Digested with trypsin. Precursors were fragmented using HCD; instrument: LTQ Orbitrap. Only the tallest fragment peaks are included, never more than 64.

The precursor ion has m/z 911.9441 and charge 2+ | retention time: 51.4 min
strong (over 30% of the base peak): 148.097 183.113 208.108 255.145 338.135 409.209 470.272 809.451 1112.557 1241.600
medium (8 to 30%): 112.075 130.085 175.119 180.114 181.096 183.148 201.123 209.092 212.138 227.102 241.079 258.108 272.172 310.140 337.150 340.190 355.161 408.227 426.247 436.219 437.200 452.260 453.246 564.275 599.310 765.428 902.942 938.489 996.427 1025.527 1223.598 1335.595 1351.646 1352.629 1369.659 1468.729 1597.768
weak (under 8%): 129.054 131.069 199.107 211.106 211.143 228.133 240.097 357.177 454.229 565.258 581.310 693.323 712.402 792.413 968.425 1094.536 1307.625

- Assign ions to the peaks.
  y1 175.119; y2 272.172; y4 470.272; y5 599.310; y6 712.402; y7 809.451; y8 938.489; y9 1025.527; y10 1112.557; y11 1241.600; y12 1369.659; y13 1468.729; y14 1597.768; b3 355.161; b4 454.229; y2-NH3 255.145; y4-H2O 452.260; y4-NH3 453.246; y5-H2O 581.310; y11-H2O 1223.598; y12-H2O 1351.646; y12-NH3 1352.629; b2-H2O 208.108; b2-NH3 209.092; b3-H2O 337.150; b3-NH3 338.135; b4-H2O 436.219; b4-NH3 437.200; b5-H2O 564.275; b5-NH3 565.258; b6-H2O 693.323; b9-H2O 996.427; b12-H2O 1335.595; precursor-H2O++ 902.942; int PT-H2O 181.096; int PI-CO 183.148; int PT 199.107; int PI 211.143; int PE 227.102; int VQ 228.133; int QE-H2O 240.097; int QE 258.108; int EVQ 357.177

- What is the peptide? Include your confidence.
  QPEVQESSEPIEPTPR
Confidence in the match: firm, 99%

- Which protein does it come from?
  Actin filament-associated protein 1-like 2 (Afap1l2, Q5DTU0), residues 599 to 614.

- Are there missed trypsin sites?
  None present.

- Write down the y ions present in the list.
  y1, y2, y4, y5, y6, y7, y8, y9, y10, y11, y12, y13 and y14.